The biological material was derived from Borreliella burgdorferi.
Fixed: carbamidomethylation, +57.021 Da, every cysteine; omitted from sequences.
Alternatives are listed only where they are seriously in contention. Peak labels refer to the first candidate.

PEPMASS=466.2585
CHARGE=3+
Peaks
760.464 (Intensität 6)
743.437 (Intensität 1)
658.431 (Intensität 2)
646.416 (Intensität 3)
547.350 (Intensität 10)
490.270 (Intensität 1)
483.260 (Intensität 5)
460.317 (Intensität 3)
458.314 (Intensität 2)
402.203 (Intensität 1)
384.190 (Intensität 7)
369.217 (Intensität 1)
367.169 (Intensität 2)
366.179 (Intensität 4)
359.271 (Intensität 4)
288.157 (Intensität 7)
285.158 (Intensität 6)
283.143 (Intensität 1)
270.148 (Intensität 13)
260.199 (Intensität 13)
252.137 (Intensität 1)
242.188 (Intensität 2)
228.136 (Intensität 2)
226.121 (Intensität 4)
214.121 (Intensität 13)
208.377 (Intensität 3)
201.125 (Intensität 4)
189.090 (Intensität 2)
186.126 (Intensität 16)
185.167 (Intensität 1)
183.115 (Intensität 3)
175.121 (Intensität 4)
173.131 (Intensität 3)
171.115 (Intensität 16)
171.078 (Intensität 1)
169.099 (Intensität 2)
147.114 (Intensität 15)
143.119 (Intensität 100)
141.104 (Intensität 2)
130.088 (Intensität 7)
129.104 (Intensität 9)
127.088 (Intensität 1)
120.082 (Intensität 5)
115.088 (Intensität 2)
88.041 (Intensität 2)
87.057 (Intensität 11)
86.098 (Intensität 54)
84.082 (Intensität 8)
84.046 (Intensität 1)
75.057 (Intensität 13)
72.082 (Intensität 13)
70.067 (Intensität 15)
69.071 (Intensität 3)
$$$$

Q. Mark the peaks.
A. 147.114: y(1), 260.199: y(2), 359.271: y(3), 270.148: b(2), 384.190: b(3), 129.104: y(1)-18, 130.088: y(1)-17, 242.188: y(2)-18, 252.137: b(2)-18, 366.179: b(3)-18, 70.067: immonium P, 72.082: immonium V, 84.046: immonium E-18, 84.082: immonium K-17, 86.098: immonium L/I, 87.057: immonium N

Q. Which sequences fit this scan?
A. [Acetyl]-LNNYHPKEVLK - 0.99

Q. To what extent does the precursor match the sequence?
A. The theoretical m/z is 466.2576, which gives an error of +1.9 ppm.